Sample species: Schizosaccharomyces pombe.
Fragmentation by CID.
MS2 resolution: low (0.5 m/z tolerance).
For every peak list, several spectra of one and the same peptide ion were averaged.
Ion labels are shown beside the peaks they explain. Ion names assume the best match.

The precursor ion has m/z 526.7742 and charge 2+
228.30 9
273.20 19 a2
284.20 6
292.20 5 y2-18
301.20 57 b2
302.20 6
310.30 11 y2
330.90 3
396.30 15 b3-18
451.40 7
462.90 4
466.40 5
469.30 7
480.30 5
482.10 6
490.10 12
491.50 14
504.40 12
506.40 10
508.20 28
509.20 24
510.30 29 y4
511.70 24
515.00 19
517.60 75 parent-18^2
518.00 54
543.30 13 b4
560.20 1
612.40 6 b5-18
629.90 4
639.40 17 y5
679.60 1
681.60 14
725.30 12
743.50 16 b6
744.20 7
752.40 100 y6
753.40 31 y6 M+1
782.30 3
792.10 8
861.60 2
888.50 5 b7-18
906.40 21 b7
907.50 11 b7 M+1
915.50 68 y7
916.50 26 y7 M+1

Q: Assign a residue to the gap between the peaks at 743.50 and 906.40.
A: The residue matching the gap of 162.90 is tyrosine (Y), residue mass 163.06.

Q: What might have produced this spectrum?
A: HYLESLYK
Estimated confidence: high, 99%
Alternative assignments: none in contention

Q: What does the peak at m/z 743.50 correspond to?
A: The ion observed at m/z 743.50 is b6. It represents the first 6 residues (HYLESL), charge 1+.

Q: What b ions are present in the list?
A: b2, b4, b6 and b7.

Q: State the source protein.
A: Midasin (mdn1, O94248), residues 2763 to 2770.